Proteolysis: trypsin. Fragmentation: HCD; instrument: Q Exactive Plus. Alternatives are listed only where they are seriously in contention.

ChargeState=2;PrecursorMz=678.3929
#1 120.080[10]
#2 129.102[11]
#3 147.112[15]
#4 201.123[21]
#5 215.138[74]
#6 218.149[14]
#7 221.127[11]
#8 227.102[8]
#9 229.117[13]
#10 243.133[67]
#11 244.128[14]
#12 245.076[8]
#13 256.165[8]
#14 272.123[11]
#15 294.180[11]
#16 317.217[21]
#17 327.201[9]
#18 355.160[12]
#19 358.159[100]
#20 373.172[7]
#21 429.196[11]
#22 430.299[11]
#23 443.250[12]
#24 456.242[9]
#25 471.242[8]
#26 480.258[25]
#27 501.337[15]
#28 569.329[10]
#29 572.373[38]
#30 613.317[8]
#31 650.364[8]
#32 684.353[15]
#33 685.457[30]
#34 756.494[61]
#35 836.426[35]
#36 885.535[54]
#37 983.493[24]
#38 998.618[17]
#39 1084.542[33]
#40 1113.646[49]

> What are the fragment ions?
147.112 (y1+ +K) | 218.149 (y2+ +A) | 317.217 (y3+ +V) | 430.299 (y4+ +I) | 501.337 (y5+ +A) | 572.373 (y6+ +A) | 685.457 (y7+ +I) | 756.494 (y8+ +A) | 885.535 (y9+ +E) | 998.618 (y10+ +L) | 1113.646 (y11+ +D) | 243.133 (b2+ +LE) | 358.159 (b3+ +D) | 471.242 (b4+ +L) | 129.102 (y1-H2O+) | 201.123 (y2-NH3+) | 215.138 (a2+) | 443.250 (a4+) | 229.117 (DL internal) | 245.076 (ED internal) | 256.165 (AIA internal) | 327.201 (AIAA internal) | 429.196 (DLEA internal)

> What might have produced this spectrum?
1. LEDLEAIAAIVAK	firm, 99%

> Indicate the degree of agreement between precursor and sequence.
The expected m/z is 678.3927, making the error +0.3 ppm.